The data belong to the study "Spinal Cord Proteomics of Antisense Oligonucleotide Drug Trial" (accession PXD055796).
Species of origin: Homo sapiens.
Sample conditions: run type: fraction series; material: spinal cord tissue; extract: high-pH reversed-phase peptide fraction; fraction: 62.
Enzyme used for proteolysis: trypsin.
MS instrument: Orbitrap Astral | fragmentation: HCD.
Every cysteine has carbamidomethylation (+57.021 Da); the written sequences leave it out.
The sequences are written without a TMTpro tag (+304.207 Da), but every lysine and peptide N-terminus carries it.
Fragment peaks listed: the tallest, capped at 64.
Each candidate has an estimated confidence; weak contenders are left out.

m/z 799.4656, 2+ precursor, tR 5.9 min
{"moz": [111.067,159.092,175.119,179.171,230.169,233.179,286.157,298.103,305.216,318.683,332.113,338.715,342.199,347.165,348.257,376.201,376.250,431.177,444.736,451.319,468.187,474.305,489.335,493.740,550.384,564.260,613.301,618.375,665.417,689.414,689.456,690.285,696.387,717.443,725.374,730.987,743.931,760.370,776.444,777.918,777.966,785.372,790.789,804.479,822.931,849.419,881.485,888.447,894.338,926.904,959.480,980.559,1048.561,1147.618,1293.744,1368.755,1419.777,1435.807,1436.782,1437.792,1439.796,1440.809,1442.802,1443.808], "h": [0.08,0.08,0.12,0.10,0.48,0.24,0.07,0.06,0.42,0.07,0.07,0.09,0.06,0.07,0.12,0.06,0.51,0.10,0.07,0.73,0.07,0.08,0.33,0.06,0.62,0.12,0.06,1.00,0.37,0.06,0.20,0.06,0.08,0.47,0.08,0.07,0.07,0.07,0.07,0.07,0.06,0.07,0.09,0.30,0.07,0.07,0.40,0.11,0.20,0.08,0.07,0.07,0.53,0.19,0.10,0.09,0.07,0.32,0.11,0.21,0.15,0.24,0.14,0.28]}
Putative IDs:
  ALEVSEDVK (0.99)
Modified residues: only the fixed ones; Mass error: -3.3 ppm; Intensity explained: 54%; Protein: Melanoma-associated antigen D2 (MAGED2, Q9UNF1); Position in protein: 48-56; Residues whose order the peaks leave open: none
Ions assigned:
intact tag	305.216
int LEV	342.199
a(1)	348.257
b(1)	376.250
int VSED	431.177
y(1)	451.319
b(2)	489.335
y(2)	550.384
b(3)	618.375
y(3)	665.417
b(4)	717.443
y(4)-H2O	776.444
b(5)	804.479
y(5)	881.485
y(6)	980.559
b(7)	1048.561
b(8)	1147.618